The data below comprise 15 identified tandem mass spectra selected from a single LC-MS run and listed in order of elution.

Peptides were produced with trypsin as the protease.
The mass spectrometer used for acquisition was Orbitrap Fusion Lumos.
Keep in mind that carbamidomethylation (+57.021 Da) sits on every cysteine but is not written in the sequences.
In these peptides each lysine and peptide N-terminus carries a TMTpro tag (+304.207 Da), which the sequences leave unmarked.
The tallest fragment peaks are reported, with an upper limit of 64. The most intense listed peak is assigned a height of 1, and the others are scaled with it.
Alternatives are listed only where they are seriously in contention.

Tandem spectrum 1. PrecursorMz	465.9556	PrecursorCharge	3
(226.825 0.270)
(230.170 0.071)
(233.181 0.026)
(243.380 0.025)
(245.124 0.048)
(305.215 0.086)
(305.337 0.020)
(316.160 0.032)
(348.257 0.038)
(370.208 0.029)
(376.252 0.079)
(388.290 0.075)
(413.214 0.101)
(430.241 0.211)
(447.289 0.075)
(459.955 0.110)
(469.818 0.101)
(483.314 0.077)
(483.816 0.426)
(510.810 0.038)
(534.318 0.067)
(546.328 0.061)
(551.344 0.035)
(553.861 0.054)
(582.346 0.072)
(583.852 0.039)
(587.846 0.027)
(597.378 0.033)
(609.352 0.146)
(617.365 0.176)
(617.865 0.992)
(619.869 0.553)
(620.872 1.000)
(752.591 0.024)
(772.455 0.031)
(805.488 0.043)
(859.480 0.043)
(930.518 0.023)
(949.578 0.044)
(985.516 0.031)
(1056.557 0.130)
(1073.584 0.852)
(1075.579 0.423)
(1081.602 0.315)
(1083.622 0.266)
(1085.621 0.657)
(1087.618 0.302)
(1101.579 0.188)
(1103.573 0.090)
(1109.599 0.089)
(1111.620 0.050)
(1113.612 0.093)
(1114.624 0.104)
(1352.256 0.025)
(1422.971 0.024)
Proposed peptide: AASKPASR
Confidence: probable
Next best: none found
Modifications: only the fixed ones
Share of listed intensity explained: 15%
Cleavages seen: 4 of 7
Fragment ions:
- 483.816: b4++
- 430.241: y4
- 459.955: p-H2O+++
- 413.214: y4-NH3
- 305.215: intact tag
- 376.252: b1
- 447.289: b2
- 534.318: b3
- 245.124: y2-NH3
- 949.578: y6
- 510.810: y7++
- 348.257: a1
- 316.160: y3-NH3

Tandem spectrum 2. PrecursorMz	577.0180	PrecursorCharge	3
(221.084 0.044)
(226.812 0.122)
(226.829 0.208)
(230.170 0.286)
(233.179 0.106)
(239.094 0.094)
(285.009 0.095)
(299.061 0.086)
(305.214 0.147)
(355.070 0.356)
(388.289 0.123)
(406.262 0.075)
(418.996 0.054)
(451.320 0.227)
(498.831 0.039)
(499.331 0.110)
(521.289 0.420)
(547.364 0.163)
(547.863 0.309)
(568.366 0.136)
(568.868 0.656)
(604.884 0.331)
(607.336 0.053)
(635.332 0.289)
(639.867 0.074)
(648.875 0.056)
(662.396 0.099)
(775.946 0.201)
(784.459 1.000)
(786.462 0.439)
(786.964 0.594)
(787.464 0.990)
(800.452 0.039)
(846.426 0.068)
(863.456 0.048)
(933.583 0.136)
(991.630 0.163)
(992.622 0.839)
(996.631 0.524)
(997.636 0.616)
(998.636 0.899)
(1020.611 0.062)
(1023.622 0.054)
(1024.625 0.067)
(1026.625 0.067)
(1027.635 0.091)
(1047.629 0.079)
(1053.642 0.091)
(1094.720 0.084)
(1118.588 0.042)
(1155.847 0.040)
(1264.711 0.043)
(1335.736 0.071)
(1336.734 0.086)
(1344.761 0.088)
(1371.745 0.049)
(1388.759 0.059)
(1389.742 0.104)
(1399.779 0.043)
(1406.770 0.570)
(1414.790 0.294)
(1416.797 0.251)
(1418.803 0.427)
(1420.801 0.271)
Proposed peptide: TDNPNKK
Confidence: probable
Next best: none found
Modifications: only the fixed ones
Share of listed intensity explained: 16%
Cleavages seen: 6 of 6
Fragment ions:
- 521.289: b2
- 604.884: y5++
- 547.863: y4++
- 635.332: b3
- 451.320: y1
- 305.214: intact tag
- 499.331: y3++
- 662.396: y6++
- 1094.720: y4
- 406.262: b1
- 639.867: b6++
- 846.426: b5
- 607.336: a3

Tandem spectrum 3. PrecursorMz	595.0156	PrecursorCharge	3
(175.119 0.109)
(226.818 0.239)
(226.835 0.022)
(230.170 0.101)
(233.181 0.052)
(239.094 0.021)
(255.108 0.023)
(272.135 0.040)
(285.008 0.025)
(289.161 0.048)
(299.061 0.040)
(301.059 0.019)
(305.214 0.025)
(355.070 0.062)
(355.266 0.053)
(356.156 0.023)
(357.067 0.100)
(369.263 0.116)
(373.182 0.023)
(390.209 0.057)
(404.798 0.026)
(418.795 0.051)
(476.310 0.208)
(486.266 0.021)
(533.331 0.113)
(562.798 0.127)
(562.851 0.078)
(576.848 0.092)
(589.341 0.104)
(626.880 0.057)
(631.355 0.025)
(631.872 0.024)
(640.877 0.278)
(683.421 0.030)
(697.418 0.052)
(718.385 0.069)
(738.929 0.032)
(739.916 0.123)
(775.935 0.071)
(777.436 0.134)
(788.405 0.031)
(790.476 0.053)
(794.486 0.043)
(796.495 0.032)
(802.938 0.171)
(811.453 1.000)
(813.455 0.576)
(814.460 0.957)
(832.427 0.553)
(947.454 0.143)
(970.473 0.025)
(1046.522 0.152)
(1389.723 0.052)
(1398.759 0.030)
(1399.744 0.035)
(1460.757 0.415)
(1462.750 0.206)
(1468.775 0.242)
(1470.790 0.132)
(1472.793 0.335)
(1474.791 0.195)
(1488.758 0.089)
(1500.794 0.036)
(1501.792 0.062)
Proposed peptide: KVDNSQITNR
Confidence: secure
Next best: none found
Modifications: only the fixed ones
Share of listed intensity explained: 27%
Cleavages seen: 9 of 9
Fragment ions:
- 832.427: y7
- 640.877: b6++
- 476.310: b3++
- 1046.522: y9
- 947.454: y8
- 369.263: b1++
- 533.331: b4++
- 175.119: y1
- 589.341: p-NH3+++
- 576.848: b5++
- 718.385: y6
- 390.209: y3
- 697.418: b7++
- 418.795: b2++
- 289.161: y2
- 272.135: y2-NH3
- 305.214: intact tag
- 631.355: y5
- 631.872: b6-H2O++
- 373.182: y3-NH3
- 486.266: y4-NH3

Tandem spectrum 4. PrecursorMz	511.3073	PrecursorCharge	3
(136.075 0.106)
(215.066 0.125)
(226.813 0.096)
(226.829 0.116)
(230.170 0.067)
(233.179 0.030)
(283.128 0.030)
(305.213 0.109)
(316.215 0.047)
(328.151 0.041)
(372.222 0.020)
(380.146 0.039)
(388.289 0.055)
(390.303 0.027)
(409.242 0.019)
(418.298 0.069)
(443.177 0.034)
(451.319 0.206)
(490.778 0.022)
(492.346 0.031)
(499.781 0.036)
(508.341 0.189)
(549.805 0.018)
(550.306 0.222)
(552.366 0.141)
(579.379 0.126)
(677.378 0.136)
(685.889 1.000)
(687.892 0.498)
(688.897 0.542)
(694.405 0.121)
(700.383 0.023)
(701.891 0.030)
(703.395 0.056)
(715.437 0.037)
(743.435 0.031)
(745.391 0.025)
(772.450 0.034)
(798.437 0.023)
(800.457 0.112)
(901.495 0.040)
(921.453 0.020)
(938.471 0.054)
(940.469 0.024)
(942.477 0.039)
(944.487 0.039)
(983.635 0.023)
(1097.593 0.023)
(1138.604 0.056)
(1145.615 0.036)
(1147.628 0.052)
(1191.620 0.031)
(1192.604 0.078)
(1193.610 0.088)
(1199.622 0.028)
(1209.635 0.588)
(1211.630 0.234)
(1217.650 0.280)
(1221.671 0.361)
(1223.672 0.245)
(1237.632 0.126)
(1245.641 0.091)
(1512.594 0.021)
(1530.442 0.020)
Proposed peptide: LGREGYTK
Confidence: probable
Next best: none found
Modifications: only the fixed ones
Share of listed intensity explained: 14%
Cleavages seen: 6 of 7
Fragment ions:
- 451.319: y1
- 552.366: y2
- 800.457: b5-NH3
- 305.213: intact tag
- 136.075: imm. Y
- 418.298: b1
- 316.215: b3++
- 901.495: y5
- 715.437: y3
- 772.450: y4
- 743.435: b4-NH3
- 390.303: a1
- 1097.593: y7-NH3
- 490.778: b6++
- 372.222: b4-NH3++
- 409.242: b5++

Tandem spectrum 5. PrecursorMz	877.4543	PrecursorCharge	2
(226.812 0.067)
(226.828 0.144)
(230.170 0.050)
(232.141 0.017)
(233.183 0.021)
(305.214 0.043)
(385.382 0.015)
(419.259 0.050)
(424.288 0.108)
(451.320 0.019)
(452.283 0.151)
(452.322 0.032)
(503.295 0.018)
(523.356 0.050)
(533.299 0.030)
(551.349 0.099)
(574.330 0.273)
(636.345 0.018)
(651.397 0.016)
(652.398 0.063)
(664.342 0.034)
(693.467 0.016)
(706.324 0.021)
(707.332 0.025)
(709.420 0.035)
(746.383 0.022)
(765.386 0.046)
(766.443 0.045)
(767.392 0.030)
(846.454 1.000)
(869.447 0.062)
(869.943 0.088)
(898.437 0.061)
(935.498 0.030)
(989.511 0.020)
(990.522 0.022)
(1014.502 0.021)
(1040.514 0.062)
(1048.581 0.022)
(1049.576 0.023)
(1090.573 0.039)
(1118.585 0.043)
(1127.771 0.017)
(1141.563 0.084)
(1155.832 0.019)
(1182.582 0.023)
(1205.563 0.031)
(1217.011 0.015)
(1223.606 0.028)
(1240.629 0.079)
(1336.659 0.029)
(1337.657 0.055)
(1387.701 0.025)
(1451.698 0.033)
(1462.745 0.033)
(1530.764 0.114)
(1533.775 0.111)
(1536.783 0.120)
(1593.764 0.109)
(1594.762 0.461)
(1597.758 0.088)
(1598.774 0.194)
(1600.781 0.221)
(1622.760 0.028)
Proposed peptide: NNMTIGIGAGQMSR
Confidence: probable
Next best: none found
Modifications: only the fixed ones
Share of listed intensity explained: 8%
Cleavages seen: 6 of 13
Fragment ions:
- 419.259: b1
- 765.386: b4
- 305.214: intact tag
- 1090.573: y11
- 664.342: b3
- 935.498: b6
- 533.299: b2
- 1049.576: b7 isotope
- 990.522: y10 isotope
- 1048.581: b7
- 706.324: y7
- 989.511: y10
- 636.345: a3

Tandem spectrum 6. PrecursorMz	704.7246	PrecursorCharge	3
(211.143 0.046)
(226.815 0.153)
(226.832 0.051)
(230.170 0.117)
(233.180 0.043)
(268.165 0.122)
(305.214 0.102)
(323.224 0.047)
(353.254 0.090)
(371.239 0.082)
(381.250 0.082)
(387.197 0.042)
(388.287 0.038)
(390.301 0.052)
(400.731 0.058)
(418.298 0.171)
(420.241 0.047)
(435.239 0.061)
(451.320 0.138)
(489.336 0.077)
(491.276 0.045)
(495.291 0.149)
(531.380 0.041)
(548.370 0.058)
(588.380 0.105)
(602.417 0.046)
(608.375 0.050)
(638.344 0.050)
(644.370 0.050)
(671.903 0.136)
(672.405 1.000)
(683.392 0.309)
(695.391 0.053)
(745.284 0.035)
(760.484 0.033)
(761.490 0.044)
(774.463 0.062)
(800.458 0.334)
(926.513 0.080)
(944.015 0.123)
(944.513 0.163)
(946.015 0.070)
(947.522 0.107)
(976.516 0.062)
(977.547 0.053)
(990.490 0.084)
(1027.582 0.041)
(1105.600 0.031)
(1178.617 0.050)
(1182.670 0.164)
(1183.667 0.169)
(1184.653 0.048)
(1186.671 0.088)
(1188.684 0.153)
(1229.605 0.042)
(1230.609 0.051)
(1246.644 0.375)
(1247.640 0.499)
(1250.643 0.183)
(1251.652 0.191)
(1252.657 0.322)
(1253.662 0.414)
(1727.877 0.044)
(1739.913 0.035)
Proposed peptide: DAFWEM[+15.9949]KEK
Confidence: probable
Next best: none found
Modifications: oxidation on M6
Share of listed intensity explained: 9%
Cleavages seen: 4 of 8
Fragment ions:
- 683.392: p-CH4SO+++
- 451.320: y1
- 305.214: intact tag
- 638.344: b3
- 420.241: b1
- 491.276: b2

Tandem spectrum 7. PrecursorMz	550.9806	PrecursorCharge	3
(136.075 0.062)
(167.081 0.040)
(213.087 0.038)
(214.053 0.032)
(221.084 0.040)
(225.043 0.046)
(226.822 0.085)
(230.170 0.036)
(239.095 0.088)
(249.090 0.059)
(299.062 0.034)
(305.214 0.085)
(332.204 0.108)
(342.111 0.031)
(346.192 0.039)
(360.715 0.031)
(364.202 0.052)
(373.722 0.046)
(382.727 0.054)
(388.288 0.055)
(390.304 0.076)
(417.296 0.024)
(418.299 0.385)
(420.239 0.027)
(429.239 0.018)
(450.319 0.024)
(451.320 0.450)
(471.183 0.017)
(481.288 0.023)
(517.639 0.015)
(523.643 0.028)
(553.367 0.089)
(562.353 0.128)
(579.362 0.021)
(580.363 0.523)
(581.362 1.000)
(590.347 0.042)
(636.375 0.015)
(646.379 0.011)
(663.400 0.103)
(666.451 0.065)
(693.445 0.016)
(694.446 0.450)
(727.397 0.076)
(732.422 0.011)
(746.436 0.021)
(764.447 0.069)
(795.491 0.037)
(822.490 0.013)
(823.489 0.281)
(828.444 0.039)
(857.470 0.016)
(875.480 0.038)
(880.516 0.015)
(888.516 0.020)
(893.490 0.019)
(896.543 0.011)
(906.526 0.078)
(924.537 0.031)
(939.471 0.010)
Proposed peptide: LYIETM[+15.9949]EK
Confidence: secure
Next best: none found
Modifications: oxidation on M6
Share of listed intensity explained: 79%
Cleavages seen: 7 of 7
Fragment ions:
- 581.362: b2
- 580.363: y2
- 451.320: y1
- 694.446: b3
- 418.299: b1
- 823.489: b4
- 562.353: y2-H2O
- 332.204: y3-CH4SO++
- 663.400: y3-CH4SO
- 553.367: a2
- 305.214: intact tag
- 906.526: b5-H2O
- 390.304: a1
- 727.397: y3
- 764.447: y4-CH4SO
- 666.451: a3
- 136.075: imm. Y
- 249.090: TM[+15.9949] internal
- 364.202: y3++
- 828.444: y4
- 795.491: a4
- 924.537: b5
- 893.490: y5-CH4SO
- 896.543: a5
- 939.471: y5-H2O

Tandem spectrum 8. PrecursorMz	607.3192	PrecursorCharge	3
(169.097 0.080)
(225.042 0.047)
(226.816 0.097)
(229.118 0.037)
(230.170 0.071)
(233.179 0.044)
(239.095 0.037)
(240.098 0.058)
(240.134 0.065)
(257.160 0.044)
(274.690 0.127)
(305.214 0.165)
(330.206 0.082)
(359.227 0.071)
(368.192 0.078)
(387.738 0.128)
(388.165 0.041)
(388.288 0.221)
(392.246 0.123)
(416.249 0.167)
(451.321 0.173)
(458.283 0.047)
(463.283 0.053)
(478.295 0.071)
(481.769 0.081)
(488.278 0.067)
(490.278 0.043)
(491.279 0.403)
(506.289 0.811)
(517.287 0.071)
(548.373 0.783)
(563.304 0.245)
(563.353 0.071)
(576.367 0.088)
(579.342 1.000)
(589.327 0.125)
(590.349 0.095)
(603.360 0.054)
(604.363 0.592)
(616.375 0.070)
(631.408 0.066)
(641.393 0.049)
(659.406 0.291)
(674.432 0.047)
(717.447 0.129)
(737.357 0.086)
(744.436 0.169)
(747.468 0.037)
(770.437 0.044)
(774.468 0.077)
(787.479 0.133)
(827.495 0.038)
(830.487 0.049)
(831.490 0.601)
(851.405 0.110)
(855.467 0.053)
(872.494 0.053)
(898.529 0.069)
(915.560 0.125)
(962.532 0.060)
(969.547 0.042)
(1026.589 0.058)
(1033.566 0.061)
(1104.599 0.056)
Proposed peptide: WMDNPQQLNTLR
Confidence: probable
Next best: none found
Modifications: only the fixed ones
Share of listed intensity explained: 8%
Cleavages seen: 5 of 11
Fragment ions:
- 744.436: y6
- 305.214: intact tag
- 851.405: b4
- 737.357: b3
- 616.375: y5
- 872.494: y7
- 855.467: y7-NH3
- 969.547: y8
Likely also present: GEILGGMAAVEQPEKPAAQPK (5+), giving y1 451.321, b2 491.279, y2 548.373, b3 604.363, b4 717.447, y4 747.468, b5 774.468, b6 831.490, y6 915.560, b7 962.532, b8 1033.566, b9 1104.599

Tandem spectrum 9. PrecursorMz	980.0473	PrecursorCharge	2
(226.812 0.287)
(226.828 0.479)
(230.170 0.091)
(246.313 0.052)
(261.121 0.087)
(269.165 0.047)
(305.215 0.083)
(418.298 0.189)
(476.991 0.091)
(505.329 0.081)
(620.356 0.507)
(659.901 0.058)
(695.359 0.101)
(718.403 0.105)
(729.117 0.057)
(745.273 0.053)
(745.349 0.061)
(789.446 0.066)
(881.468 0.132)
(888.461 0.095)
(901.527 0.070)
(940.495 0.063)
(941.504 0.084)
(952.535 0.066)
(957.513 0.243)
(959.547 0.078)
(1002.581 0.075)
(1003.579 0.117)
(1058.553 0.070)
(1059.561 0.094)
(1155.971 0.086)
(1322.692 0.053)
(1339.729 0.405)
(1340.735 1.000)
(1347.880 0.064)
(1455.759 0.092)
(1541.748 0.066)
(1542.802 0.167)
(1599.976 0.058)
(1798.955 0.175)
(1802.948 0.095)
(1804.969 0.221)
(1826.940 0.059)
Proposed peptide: LSDPLATPPLASGPYR
Confidence: probable
Next best: none found
Modifications: only the fixed ones
Share of listed intensity explained: 30%
Cleavages seen: 5 of 15
Fragment ions:
- 620.356: b3
- 1339.729: y13
- 957.513: y9
- 418.298: b1
- 305.215: intact tag
- 505.329: b2
- 1002.581: b7
- 901.527: b6
- 1058.553: y10
- 940.495: y9-NH3
- 1322.692: y13-NH3

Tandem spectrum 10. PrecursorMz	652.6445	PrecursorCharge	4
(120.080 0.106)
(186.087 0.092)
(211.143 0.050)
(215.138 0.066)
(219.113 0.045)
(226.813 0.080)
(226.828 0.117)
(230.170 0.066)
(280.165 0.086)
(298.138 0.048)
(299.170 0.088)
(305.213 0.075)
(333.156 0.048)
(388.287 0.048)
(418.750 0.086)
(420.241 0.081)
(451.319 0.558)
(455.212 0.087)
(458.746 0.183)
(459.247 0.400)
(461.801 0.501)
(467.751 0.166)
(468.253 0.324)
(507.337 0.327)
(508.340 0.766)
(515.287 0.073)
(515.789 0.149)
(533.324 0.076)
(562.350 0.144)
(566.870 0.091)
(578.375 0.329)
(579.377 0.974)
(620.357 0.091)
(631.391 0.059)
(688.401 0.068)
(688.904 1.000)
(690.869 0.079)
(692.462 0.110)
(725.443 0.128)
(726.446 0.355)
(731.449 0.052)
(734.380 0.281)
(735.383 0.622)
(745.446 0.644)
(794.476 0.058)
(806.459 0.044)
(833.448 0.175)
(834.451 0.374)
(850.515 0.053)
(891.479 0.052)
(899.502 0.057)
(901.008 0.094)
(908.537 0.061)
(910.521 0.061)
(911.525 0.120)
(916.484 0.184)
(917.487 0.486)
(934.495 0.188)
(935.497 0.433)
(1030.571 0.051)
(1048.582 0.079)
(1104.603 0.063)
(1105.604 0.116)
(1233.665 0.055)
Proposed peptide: QGKPLEDLPLSELQK
Confidence: secure
Next best: none found
Modifications: only the fixed ones
Share of listed intensity explained: 35%
Cleavages seen: 9 of 14
Fragment ions:
- 688.904: b7++
- 579.377: y2
- 745.446: b8++
- 451.319: y1
- 461.801: b3++
- 562.350: y2-NH3
- 692.462: y3
- 566.870: b5++
- 455.212: PLED internal
- 305.213: intact tag
- 908.537: y5
- 631.391: b6++
- 850.515: b10++

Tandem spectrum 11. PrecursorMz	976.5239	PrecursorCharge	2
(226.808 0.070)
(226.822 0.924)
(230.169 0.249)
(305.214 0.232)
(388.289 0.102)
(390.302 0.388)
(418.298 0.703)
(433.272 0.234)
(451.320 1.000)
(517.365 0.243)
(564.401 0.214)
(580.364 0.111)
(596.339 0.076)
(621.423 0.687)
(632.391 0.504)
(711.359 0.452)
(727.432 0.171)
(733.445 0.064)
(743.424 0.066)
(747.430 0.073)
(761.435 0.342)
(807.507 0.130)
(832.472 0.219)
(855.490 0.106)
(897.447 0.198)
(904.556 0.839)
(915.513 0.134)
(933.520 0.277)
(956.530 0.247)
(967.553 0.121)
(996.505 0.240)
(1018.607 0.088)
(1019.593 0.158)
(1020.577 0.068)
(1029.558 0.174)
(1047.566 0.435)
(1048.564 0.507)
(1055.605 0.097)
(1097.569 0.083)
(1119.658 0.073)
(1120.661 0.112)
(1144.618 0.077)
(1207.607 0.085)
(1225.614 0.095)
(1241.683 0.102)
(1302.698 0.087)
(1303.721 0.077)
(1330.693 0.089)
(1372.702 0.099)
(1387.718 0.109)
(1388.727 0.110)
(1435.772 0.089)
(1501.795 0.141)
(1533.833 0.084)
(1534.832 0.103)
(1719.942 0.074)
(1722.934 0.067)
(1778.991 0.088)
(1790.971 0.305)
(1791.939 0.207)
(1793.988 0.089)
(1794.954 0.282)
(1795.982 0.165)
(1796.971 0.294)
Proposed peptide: QYDWVTQFEK
Confidence: secure
Next best: none found
Modifications: only the fixed ones
Share of listed intensity explained: 26%
Cleavages seen: 9 of 9
Fragment ions:
- 451.320: y1
- 711.359: b3
- 956.530: y5
- 996.505: b5
- 433.272: b1
- 305.214: intact tag
- 897.447: b4
- 727.432: y3
- 580.364: y2
- 855.490: y4
- 1241.683: y7
- 1372.702: b8
- 1055.605: y6
- 1225.614: b7
- 1207.607: b7-H2O
- 1097.569: b6
- 596.339: b2
Likely also present: IVDEATNPWGIK (2+), giving b2 517.365, y2 564.401, y3 621.423, b3 632.391, b4 761.435, y4 807.507, b5 832.472, y5 904.556, b6 933.520, b7 1047.566, b8 1144.618, b9 1330.693, b10 1387.718

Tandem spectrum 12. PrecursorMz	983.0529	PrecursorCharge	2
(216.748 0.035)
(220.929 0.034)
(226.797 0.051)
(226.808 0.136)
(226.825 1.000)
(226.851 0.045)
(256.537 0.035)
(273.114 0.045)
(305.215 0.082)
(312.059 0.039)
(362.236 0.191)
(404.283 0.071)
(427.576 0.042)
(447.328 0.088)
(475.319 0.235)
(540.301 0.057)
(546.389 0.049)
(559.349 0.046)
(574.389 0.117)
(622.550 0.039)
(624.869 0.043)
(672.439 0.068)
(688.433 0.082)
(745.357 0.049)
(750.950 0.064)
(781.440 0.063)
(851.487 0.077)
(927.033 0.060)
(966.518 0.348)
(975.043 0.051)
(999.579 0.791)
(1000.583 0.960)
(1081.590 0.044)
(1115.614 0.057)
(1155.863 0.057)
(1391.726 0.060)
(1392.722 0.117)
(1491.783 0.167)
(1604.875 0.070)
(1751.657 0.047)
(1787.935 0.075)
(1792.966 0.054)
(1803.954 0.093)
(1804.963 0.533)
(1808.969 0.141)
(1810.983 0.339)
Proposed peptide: GIVNYDPTELVITAR
Confidence: secure
Next best: none found
Modifications: only the fixed ones
Share of listed intensity explained: 47%
Cleavages seen: 8 of 14
Fragment ions:
- 1000.583: y9 isotope
- 999.579: y9
- 966.518: b6
- 475.319: b2
- 362.236: b1
- 574.389: b3
- 447.328: a2
- 305.215: intact tag
- 688.433: b4
- 851.487: b5
- 672.439: y6
- 1391.726: y12
- 540.301: PTELV internal
- 546.389: a3
- 559.349: y5

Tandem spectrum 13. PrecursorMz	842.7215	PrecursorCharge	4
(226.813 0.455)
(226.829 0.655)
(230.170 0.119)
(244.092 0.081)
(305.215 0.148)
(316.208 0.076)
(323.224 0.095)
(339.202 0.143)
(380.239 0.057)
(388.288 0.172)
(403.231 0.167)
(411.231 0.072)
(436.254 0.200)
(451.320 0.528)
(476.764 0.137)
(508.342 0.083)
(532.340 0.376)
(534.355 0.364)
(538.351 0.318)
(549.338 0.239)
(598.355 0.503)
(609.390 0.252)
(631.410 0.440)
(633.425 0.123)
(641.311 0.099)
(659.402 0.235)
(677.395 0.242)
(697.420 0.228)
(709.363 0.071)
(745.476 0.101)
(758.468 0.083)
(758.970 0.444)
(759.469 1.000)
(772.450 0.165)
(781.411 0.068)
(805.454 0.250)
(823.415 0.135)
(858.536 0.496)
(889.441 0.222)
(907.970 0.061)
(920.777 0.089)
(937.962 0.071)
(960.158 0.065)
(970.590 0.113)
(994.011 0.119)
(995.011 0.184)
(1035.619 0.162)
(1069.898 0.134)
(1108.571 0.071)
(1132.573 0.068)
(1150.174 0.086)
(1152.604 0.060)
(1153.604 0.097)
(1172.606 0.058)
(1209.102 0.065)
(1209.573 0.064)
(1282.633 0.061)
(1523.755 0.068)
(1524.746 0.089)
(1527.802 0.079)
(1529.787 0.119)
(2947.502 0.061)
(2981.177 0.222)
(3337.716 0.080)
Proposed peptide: GGLVQVPEKPGLGVEIDMDQVM[+15.9949]K
Confidence: probable
Next best: none found
Modifications: oxidation on M22
Share of listed intensity explained: 43%
Cleavages seen: 9 of 22
Fragment ions:
- 759.469: b5
- 451.320: y1
- 598.355: y2
- 858.536: b6
- 758.970: b9++
- 631.410: b4
- 532.340: b3
- 534.355: y2-CH4SO
- 659.402: PEK internal
- 697.420: y3
- 305.215: intact tag
- 633.425: y3-CH4SO
- 970.590: b14++
- 758.468: VPEK internal
- 1282.633: y8-NH3

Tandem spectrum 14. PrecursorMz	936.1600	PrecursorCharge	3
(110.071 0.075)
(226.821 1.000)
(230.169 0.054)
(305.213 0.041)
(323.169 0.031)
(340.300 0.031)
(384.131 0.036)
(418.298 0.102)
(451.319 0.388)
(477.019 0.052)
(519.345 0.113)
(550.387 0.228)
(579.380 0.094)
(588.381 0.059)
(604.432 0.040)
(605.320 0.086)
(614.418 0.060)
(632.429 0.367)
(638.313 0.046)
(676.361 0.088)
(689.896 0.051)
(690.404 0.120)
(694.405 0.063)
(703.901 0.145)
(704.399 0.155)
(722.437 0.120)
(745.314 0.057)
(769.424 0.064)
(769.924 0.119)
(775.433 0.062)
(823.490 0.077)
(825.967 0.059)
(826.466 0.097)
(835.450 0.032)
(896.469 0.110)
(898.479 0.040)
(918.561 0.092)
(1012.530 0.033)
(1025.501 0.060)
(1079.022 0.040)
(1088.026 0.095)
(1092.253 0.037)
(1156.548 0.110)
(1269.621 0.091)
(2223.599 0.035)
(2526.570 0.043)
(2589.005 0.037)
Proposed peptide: LTLPPGATVDHMLMESDDQK
Confidence: secure
Next best: none found
Modifications: only the fixed ones
Share of listed intensity explained: 48%
Cleavages seen: 11 of 19
Fragment ions:
- 451.319: y1
- 632.429: b3
- 704.399: b11++ isotope
- 703.901: b11++
- 519.345: b2
- 896.469: y5
- 1156.548: y7
- 418.298: b1
- 826.466: b13++ isotope
- 1088.026: y17++
- 579.380: y2
- 1269.621: y8
- 110.071: imm. H
- 769.424: b12++
- 694.405: y3
- 1025.501: y6
- 614.418: b3-H2O
- 825.967: b13++
- 305.213: intact tag
- 604.432: a3
- 1079.022: y17-H2O++
- 384.131: DHM internal
- 323.169: PPGA internal

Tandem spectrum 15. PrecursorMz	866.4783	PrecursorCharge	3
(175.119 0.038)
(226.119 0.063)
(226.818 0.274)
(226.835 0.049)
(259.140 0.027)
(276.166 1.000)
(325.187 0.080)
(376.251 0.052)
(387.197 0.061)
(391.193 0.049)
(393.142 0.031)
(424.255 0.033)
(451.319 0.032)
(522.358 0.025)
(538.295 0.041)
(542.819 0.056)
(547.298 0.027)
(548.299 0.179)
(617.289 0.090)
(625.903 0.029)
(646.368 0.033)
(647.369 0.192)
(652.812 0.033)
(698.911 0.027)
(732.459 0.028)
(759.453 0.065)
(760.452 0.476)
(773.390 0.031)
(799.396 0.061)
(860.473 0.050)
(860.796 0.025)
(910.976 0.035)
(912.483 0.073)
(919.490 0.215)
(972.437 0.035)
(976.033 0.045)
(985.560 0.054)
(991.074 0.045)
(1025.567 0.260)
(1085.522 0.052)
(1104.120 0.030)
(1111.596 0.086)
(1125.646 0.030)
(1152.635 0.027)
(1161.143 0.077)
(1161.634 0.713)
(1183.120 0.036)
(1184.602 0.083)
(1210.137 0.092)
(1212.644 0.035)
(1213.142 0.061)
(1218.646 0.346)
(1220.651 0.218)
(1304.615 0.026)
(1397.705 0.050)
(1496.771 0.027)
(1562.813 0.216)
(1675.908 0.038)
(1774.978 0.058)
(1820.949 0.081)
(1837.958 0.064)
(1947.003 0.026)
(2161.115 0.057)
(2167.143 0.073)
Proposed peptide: AGDVIPQVVNVVLSERPEDTR
Confidence: secure
Next best: none found
Modifications: only the fixed ones
Share of listed intensity explained: 64%
Cleavages seen: 10 of 20
Fragment ions:
- 276.166: y2
- 1161.634: b19++
- 760.452: b5
- 1025.567: y18++
- 919.490: y16++
- 647.369: b4
- 548.299: b3
- 617.289: y5
- 1111.596: y20++
- 1820.949: y16-NH3
- 325.187: PQV internal
- 226.119: PQ internal
- 387.197: y6++
- 985.560: b7
- 376.251: b1
- 1085.522: y9-NH3
- 1397.705: y12-NH3
- 860.473: p-H2O+++
- 391.193: y3
- 976.033: y17++
- 991.074: b16++
- 538.295: PQVVN internal
- 175.119: y1
- 972.437: y8-NH3
- 910.976: y16-NH3++
- 424.255: PQVV internal
- 773.390: y6
- 1104.120: b18++
- 732.459: a5
- 259.140: y2-NH3
- 1152.635: b19-H2O++
- 1496.771: y13-NH3
- 860.796: p-NH3+++